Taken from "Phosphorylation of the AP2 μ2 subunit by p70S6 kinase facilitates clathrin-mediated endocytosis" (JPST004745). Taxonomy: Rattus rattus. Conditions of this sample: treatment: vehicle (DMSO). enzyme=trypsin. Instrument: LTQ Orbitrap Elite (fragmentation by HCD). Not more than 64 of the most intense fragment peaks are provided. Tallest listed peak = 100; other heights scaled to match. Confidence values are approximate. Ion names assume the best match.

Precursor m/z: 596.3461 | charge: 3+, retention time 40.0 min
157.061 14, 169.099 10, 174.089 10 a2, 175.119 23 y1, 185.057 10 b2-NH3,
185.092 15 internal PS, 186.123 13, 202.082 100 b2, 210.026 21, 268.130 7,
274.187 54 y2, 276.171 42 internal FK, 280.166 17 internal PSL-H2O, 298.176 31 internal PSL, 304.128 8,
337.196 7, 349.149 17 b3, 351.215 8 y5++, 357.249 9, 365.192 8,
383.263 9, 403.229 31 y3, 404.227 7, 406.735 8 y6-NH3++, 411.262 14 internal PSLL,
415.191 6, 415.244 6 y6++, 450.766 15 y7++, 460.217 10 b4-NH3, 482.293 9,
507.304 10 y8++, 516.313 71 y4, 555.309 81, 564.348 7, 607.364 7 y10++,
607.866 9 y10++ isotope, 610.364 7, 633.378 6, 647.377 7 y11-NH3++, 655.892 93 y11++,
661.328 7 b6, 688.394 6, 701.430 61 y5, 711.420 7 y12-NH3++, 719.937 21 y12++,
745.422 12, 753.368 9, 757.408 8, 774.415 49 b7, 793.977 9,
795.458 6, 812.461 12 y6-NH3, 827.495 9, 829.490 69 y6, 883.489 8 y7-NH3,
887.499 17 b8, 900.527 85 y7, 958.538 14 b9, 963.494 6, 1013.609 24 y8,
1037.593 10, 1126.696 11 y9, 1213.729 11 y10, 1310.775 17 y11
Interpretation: SNFKPSLLAQK(cam)IEVR [probable, 90%]
Calculated mass: 1786.0101 Da
Error: +3.6 ppm
Intensity explained: 77%
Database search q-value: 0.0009